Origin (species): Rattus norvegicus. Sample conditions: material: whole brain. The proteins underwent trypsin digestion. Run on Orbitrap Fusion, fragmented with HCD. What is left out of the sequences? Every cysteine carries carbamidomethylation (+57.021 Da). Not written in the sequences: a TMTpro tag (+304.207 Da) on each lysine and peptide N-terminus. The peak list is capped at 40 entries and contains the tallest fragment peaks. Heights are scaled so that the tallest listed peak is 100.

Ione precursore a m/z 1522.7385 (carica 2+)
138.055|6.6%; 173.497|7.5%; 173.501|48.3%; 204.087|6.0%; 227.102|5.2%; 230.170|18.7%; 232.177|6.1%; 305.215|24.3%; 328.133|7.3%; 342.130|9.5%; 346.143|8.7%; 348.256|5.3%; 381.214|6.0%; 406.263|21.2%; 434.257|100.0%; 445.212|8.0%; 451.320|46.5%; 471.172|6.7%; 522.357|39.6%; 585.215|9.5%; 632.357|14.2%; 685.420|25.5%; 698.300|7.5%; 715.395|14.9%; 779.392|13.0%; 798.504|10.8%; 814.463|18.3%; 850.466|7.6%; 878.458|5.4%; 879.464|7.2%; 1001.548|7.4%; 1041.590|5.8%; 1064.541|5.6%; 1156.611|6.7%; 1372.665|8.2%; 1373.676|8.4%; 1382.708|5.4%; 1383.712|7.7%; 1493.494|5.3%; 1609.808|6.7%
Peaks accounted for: 227.102 (internal PE); 305.215 (tag ion); 328.133 (internal PTM(ox)-H2O); 342.130 (internal EDP); 346.143 (internal PTM(ox)); 406.263 (a1); 434.257 (b1); 445.212 (internal PTM(ox)V); 451.320 (y1); 471.172 (internal EDPE); 522.357 (y2); 585.215 (internal PEDEN); 632.357 (b3); 685.420 (y3); 698.300 (internal PEDENL); 715.395 (b4-CH4SO); 779.392 (b4); 798.504 (y4); 814.463 (b5-CH4SO); 850.466 (a5); 878.458 (b5); 1041.590 (y6); 1064.541 (b6); 1156.611 (y7); 1372.665 (b9-CH4SO); 1373.676 (b9-CH4SO 13C); 1382.708 (y9); 1383.712 (y9 13C)
First choice: EPTM(ox)VWQEDPEPEDENLYAK
Est. probability: 99%
Molecular formula: C122[13C]14H204N26[15N]4O46S
Calculated mass: 3043.4618 Da
Bonds covered: 12 of 19
Protein: NADH dehydrogenase [ubiquinone] 1 beta subcomplex subunit 11, mitochondrial (Ndufb11, A6JZT7)
Location: 48-67
Organism: Rattus norvegicus
Neutral mass: 3043.462 Da